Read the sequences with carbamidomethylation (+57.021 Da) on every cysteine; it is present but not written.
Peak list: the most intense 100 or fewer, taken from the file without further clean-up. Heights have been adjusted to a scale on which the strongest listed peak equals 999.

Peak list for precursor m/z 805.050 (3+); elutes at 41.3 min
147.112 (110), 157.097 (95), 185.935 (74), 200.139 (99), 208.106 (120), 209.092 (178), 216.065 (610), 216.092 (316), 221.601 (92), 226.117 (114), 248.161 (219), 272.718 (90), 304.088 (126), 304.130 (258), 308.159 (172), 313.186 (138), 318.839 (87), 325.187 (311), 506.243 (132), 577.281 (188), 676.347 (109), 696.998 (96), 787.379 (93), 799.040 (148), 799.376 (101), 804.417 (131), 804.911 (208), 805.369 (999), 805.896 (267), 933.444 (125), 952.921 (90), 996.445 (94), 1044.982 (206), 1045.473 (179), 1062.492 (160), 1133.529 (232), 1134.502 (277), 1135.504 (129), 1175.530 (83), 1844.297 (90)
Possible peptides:
  QPVPSQEDEAAKAEEQVAEETK, probability 99%
Elemental formula: C100H161N27O42; Bond coverage: 11 of 21; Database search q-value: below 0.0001; Organism: Bos taurus; Precursor neutral mass: 2412.128 Da
Identified fragments: 147.112: y1+, 200.139: int AK, 208.106: b2-H2O+, 209.092: b2-NH3+, 226.117: b2+, 248.161: y2+, 308.159: b3-NH3+, 325.187: b3+, 506.243: y4+, 577.281: y5+, 676.347: y6+, 787.379: y7-NH3+, 799.040: precursor-H2O+++, 799.376: precursor-H2O+++ isotope, 933.444: y8+, 996.445: y18++, 1044.982: y19++, 1062.492: y9+, 1133.529: y10+, 1134.502: b11-H2O+, 1135.504: b11-H2O+ isotope

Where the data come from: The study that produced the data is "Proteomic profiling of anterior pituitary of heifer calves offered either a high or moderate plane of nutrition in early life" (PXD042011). In terms of species, the sample is from Bos taurus. Sample details: material: anterior pituitary; time: 21 weeks of age. Protease used: trypsin. Fragmentation by HCD; spectra measured on Q Exactive HF.